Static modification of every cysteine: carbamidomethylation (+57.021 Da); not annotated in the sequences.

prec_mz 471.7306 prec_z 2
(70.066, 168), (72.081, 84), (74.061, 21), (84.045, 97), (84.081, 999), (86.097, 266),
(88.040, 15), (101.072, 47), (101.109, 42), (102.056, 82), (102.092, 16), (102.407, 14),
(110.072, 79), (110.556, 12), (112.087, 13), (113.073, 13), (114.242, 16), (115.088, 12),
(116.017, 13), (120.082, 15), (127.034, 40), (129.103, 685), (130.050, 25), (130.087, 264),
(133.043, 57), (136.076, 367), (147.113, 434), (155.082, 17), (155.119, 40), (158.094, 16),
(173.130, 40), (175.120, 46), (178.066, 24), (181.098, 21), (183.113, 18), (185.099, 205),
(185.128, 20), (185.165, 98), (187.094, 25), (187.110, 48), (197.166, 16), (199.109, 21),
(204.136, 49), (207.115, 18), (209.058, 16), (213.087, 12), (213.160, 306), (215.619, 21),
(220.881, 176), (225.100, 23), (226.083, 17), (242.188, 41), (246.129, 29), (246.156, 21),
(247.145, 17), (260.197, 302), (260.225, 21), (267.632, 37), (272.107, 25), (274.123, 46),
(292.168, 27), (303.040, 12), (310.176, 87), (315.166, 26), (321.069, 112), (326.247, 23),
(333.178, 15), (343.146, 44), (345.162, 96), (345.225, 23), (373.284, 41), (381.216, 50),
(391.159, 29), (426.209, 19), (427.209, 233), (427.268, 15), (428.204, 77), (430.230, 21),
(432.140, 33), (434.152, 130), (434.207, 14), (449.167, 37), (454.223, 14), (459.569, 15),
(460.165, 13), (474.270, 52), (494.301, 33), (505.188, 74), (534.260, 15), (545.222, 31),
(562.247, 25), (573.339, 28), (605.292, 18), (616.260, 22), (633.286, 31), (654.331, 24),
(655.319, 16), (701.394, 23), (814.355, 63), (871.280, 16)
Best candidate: KCCLAYK
P(correct): 0.99
Could also be: -
PTMs: only the fixed ones
Calculated monoisotopic mass: 941.4463 Da
Intensity explained: 53%
Bonds covered: 6 of 6
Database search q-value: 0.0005
Measured neutral mass: 941.447 Da
Order not fixed by the main ion series: none
Matched peaks:
- 84.08: imm K-NH3
- 86.10: imm L/I
- 101.11: a1
- 129.10: y1-H2O
- 130.09: y1-NH3
- 133.04: imm C(cam)
- 136.08: imm Y
- 147.11: y1
- 272.11: b2-NH3
- 292.17: y2-H2O
- 310.18: y2
- 345.16: int. CLA
- 381.22: y3
- 432.14: b3-NH3
- 434.15: int. CCL
- 449.17: b3
- 494.30: y4
- 505.19: int. CCLA
- 545.22: b4-NH3
- 562.25: b4
- 605.29: a5
- 616.26: b5-NH3
- 633.29: b5
- 654.33: y5
- 814.36: y6

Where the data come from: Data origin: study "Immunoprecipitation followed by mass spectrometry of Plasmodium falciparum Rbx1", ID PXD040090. Sample species: Plasmodium falciparum 3D7. Cleavage enzyme: trypsin. The instrument was Q Exactive HF, and the fragmentation method was HCD.